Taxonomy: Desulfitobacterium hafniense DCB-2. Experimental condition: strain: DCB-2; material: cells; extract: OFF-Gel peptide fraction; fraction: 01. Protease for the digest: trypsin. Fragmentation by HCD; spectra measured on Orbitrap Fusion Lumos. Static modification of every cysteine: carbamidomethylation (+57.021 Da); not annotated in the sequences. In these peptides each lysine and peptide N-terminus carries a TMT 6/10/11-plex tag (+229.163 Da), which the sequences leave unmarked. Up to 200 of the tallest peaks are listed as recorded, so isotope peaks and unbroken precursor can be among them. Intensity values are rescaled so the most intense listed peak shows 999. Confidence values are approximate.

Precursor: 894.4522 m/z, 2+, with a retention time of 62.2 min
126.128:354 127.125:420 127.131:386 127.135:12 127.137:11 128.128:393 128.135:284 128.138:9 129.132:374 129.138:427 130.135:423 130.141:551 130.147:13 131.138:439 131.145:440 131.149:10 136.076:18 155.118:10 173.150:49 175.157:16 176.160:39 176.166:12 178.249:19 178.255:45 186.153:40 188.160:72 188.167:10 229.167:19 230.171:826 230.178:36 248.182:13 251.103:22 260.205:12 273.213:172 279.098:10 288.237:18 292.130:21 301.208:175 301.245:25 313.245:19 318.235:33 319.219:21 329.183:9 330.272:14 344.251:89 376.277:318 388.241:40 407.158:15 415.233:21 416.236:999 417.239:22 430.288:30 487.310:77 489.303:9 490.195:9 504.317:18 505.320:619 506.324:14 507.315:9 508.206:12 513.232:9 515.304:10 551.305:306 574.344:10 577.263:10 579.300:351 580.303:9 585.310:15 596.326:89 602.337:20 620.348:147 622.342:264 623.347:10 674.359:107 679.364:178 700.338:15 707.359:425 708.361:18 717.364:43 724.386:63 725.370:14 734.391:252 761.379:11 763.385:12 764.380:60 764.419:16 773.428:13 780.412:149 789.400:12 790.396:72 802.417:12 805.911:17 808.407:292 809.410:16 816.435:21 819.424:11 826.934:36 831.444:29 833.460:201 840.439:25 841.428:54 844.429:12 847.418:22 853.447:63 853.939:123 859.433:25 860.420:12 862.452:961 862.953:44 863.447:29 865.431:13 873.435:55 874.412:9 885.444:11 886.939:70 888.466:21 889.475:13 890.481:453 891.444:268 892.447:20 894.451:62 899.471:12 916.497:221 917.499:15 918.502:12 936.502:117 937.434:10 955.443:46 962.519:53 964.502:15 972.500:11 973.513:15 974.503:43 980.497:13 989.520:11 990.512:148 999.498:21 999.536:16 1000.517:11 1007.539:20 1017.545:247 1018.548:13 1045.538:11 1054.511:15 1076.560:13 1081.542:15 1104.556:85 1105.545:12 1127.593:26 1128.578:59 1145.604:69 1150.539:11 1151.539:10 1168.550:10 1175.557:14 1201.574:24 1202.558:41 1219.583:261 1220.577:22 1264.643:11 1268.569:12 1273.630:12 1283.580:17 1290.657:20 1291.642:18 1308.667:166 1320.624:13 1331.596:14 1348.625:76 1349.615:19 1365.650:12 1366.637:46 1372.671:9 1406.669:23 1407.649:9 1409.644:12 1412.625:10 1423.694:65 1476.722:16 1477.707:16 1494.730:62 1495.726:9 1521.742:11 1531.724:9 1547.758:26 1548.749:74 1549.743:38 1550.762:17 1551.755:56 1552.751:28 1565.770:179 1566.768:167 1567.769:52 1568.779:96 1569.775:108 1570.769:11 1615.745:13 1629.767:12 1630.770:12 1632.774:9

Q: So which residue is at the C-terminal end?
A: Lysine (K).

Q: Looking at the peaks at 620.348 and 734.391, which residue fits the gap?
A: gap=114.043; residue=asparagine (N); residue mass=114.043

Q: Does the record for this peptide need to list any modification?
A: Yes: oxidation on M6.

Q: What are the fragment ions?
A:
126.13	reporter ion
127.13	reporter ion
127.13	reporter ion
127.14	reporter ion
127.14	reporter ion
128.13	reporter ion
128.14	reporter ion
128.14	reporter ion
129.13	reporter ion
129.14	reporter ion
130.14	reporter ion
130.14	reporter ion
130.15	reporter ion
131.14	reporter ion
131.15	reporter ion
131.15	reporter ion
136.08	imm. Y
230.17	tag ion
273.21	a1
301.21	b1
376.28	y1
388.24	a2
407.16	int. DYQ
416.24	b2
417.24	b2+i
487.31	y2-18
505.32	y2
506.32	y2+i
508.21	int. DYQT
551.31	a3
579.30	b3
580.30	b3+i
602.34	y3-18
620.35	y3
679.36	a4
707.36	b4
708.36	b4+i
717.36	y4-17
734.39	y4
780.41	a5
790.40	b5-18
808.41	b5
809.41	b5+i
816.44	y5-17
833.46	y5
862.45	parent-64^2
862.95	parent-64^2+i
885.44	parent-18^2
891.44	b6-64
892.45	b6-64+i
894.45	parent^2
916.50	y6-64
917.50	y6-64+i
918.50	y6-64+2i
937.43	b6-18
955.44	b6
980.50	y6
990.51	b7-64
1017.55	y7-64
1018.55	y7-64+i
1054.51	b7
1081.54	y7
1104.56	b8-64
1145.60	y8-64
1150.54	b8-18
1151.54	b8-18+i
1168.55	b8
1219.58	b9-64
1220.58	b9-64+i
1283.58	b9
1308.67	y9-64
1348.63	b10-64
1372.67	y9
1412.63	b10
1423.69	y10-64

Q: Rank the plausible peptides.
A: ADYQTM(ox)VNDEK
Match probability: 99%

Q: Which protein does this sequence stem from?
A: DUF5671 domain-containing protein (Dhaf_3477, B8FQ34), residues 118 to 128.

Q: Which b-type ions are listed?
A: b1, b2, b3, b4, b5, b6, b7, b8, b9 and b10.